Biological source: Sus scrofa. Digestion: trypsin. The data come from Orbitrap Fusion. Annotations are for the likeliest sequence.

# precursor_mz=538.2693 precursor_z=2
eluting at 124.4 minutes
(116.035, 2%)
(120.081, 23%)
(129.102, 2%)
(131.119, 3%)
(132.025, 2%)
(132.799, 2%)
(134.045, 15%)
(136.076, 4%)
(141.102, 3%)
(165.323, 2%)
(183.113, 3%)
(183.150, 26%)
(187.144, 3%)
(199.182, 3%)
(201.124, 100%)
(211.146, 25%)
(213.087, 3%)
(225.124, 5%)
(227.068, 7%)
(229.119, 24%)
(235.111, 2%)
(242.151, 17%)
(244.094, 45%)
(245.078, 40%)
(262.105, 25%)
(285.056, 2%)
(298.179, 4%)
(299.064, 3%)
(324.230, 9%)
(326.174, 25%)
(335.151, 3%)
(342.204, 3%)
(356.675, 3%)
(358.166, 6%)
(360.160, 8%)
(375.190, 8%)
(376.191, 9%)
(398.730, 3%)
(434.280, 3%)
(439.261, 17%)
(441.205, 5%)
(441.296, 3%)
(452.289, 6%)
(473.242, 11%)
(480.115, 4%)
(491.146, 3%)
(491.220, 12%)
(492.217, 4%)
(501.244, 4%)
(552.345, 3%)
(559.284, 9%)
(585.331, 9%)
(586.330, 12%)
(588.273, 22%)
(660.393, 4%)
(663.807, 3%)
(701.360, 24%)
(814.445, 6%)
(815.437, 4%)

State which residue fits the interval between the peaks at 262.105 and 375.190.
The gap equals 113.085 and corresponds to leucine or isoleucine (L/I), which has a residue mass of 113.084.

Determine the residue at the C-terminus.
Asparagine, i.e. N.

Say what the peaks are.
262.105: y2 +EN
375.190: y3 +L
245.078: b2 +ED
588.273: b5 +KSQ
701.360: b6 +L
814.445: b7 +L
116.035: y1-NH3
244.094: y2-H2O
358.166: y3-NH3
227.068: b2-H2O

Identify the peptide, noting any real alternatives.
1. EDKSQLLEN (prob. 90%)